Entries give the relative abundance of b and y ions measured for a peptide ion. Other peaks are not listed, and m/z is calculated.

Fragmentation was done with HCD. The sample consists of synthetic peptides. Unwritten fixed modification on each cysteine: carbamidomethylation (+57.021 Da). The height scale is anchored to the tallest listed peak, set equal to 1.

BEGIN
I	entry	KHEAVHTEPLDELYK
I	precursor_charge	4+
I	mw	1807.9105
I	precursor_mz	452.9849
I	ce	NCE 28
147.11 -> 0.25 y1
212.13 -> 0.02 y3 2+
266.16 -> 0.06 b2
310.18 -> 0.52 y2
311.49 -> 0.10 b8 3+
334.17 -> 0.03 y5 2+
343.84 -> 0.22 b9 3+
351.69 -> 0.07 b6 2+
395.20 -> 0.02 b3
402.21 -> 0.12 b7 2+
423.26 -> 0.30 y3
439.24 -> 0.08 y7 2+
466.24 -> 0.02 b4
466.73 -> 0.80 b8 2+
472.25 -> 0.03 y12 3+
515.26 -> 1.00 b9 2+
515.26 -> 1.00 y13 3+
552.30 -> 0.32 y4
554.94 -> 0.01 b14 3+
571.80 -> 0.24 b10 2+
629.31 -> 0.24 b11 2+
667.33 -> 0.77 y5
693.84 -> 0.10 b12 2+
702.37 -> 0.08 b6
772.39 -> 0.01 y13 2+
780.41 -> 0.03 y6
803.42 -> 0.01 b7
877.47 -> 0.02 y7
932.46 -> 0.06 b8
END

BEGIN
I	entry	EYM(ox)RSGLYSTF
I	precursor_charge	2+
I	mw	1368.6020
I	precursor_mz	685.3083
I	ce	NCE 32
166.09 -> 1.00 y1
267.13 -> 0.95 y2
293.11 -> 0.05 b2
354.17 -> 0.07 y3
370.66 -> 0.02 b6 2+
427.20 -> 0.06 b7 2+
440.15 -> 0.02 b3
508.73 -> 0.03 b8 2+
517.23 -> 0.01 y4
552.24 -> 0.02 b9 2+
596.25 -> 0.09 b4
683.28 -> 0.04 b5
740.30 -> 0.21 b6
853.39 -> 0.95 b7
930.47 -> 0.11 y8
1016.45 -> 0.65 b8
1077.50 -> 0.09 y9
1103.48 -> 0.32 b9
1204.53 -> 0.10 b10
END

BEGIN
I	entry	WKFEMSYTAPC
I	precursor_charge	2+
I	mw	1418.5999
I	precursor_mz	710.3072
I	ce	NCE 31
179.05 -> 0.16 y1
276.10 -> 1.00 y2
315.18 -> 0.02 b2
347.14 -> 0.05 y3
462.25 -> 0.01 b3
591.29 -> 0.01 b4
722.33 -> 0.01 b5
809.37 -> 0.01 b6
972.43 -> 0.01 b7
1073.48 -> 0.01 b8
1144.51 -> 0.04 b9
END

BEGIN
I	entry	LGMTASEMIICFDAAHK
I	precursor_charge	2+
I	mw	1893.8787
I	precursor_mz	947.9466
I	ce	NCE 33
147.11 -> 0.13 y1
171.11 -> 0.08 b2
284.17 -> 0.43 y2
302.15 -> 0.13 b3
355.21 -> 0.22 y3
403.20 -> 0.11 b4
426.25 -> 0.39 y4
541.27 -> 0.38 y5
688.34 -> 0.31 y6
821.35 -> 0.09 b8
848.37 -> 0.92 y7
934.44 -> 0.09 b9
961.46 -> 1.00 y8
1074.54 -> 0.63 y9
1205.58 -> 0.59 y10
1334.62 -> 0.27 y11
1421.66 -> 0.40 y12
1492.69 -> 0.34 y13
END

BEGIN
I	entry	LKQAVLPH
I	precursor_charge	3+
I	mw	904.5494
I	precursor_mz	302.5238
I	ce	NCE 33
156.08 -> 1.00 y1
242.19 -> 0.07 b2
253.13 -> 0.53 y2
366.21 -> 0.06 y3
370.24 -> 0.09 b3
441.28 -> 0.06 b4
540.35 -> 0.02 b5
END

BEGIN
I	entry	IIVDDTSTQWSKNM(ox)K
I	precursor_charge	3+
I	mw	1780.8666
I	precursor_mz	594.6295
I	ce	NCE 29
147.11 -> 0.03 y1
227.18 -> 0.30 b2
294.15 -> 0.03 y2
326.24 -> 0.02 b3
408.19 -> 0.06 y3
519.76 -> 0.02 y8 2+
536.29 -> 0.02 y4
563.27 -> 0.04 y9 2+
613.80 -> 0.11 y10 2+
623.32 -> 0.09 y5
671.31 -> 0.16 y11 2+
728.82 -> 0.34 y12 2+
778.36 -> 1.00 y13 2+
809.40 -> 0.10 y6
834.90 -> 0.11 y14 2+
937.46 -> 0.04 y7
1038.50 -> 0.04 y8
1125.54 -> 0.04 y9
1226.58 -> 0.01 y10
1341.61 -> 0.01 y11
END

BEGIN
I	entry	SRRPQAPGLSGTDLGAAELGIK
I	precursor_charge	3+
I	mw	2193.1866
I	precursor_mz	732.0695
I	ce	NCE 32
147.11 -> 0.34 y1
260.20 -> 0.11 y2
317.22 -> 0.27 y3
430.30 -> 0.21 y4
482.28 -> 0.03 b9 2+
662.34 -> 0.85 b13 2+
718.88 -> 0.05 b14 2+
747.39 -> 0.34 b15 2+
749.91 -> 0.06 y16 2+
758.44 -> 0.14 y8
782.91 -> 0.31 b16 2+
818.43 -> 0.29 b17 2+
871.52 -> 0.09 y9
882.95 -> 1.00 b18 2+
939.50 -> 0.12 b19 2+
968.01 -> 0.94 b20 2+
1024.55 -> 0.17 b21 2+
1231.65 -> 0.05 y13
END

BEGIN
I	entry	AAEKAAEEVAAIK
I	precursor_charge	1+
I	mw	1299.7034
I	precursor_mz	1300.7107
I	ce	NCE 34
143.08 -> 0.18 b2
147.11 -> 0.06 y1
260.20 -> 0.09 y2
272.12 -> 0.26 b3
331.23 -> 0.09 y3
400.22 -> 0.50 b4
402.27 -> 0.28 y4
471.26 -> 1.00 b5
501.34 -> 0.31 y5
542.29 -> 0.88 b6
630.38 -> 0.37 y6
671.34 -> 0.58 b7
759.42 -> 0.21 y7
800.38 -> 0.60 b8
830.46 -> 0.26 y8
899.45 -> 0.80 b9
901.50 -> 0.17 y9
970.48 -> 0.69 b10
1029.59 -> 0.11 y10
1041.52 -> 0.81 b11
1154.61 -> 0.35 b12
1158.64 -> 0.07 y11
END

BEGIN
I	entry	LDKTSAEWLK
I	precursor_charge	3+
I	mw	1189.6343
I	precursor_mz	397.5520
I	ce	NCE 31
147.11 -> 0.70 y1
229.12 -> 0.09 b2
260.20 -> 0.52 y2
367.20 -> 0.06 y6 2+
446.28 -> 0.51 y3
458.26 -> 0.04 b4
481.77 -> 0.28 y8 2+
545.29 -> 0.04 b5
575.32 -> 0.29 y4
616.33 -> 0.10 b6
646.36 -> 0.25 y5
733.39 -> 0.49 y6
834.44 -> 1.00 y7
931.45 -> 0.06 b8
END

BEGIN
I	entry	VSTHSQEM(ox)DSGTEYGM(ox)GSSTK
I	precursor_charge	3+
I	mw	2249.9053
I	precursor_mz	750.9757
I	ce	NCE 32
147.11 -> 0.12 y1
187.11 -> 0.06 b2
248.16 -> 0.08 y2
335.19 -> 0.16 y3
385.18 -> 0.07 b7 2+
422.22 -> 0.13 y4
423.69 -> 0.19 y8 2+
425.21 -> 0.15 b4
458.70 -> 0.08 b8 2+
479.25 -> 0.40 y5
512.25 -> 0.07 b5
516.21 -> 0.20 b9 2+
538.73 -> 0.08 y10 2+
559.72 -> 0.22 b10 2+
588.24 -> 0.08 b11 2+
626.28 -> 0.16 y6
638.76 -> 0.06 b12 2+
640.30 -> 0.18 b6
683.30 -> 0.94 y7
703.28 -> 0.05 b13 2+
769.35 -> 0.30 b7
846.37 -> 1.00 y8
916.38 -> 0.17 b8
975.41 -> 0.45 y9
1031.41 -> 0.20 b9
1076.43 -> 0.18 y20 2+
1076.46 -> 0.18 y10
1118.44 -> 0.13 b10
1133.48 -> 0.28 y11
1175.46 -> 0.12 b11
1220.51 -> 0.05 y12
1335.54 -> 0.08 y13
1405.55 -> 0.11 b13
END